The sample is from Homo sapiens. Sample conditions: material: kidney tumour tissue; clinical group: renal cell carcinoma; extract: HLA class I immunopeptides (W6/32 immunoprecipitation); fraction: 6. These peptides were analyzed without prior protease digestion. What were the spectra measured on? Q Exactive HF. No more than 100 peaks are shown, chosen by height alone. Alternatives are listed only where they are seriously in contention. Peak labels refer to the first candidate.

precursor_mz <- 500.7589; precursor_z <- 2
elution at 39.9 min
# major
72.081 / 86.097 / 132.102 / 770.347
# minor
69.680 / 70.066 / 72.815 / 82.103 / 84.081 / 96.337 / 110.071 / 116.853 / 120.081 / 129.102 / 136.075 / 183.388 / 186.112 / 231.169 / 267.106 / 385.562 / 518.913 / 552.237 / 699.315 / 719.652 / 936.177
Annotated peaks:
132.102  y1
231.169  y2
267.106  b2
552.237  b5
699.315  b6
770.347  b7
72.081  V immonium
86.097  L/I immonium
110.071  H immonium
120.081  F immonium
Shortlist: {"HELGDFAVL": "99%"}
Theoretical neutral mass: 999.5025 Da
Intensity explained: 66%
Cleavages seen: 5 of 8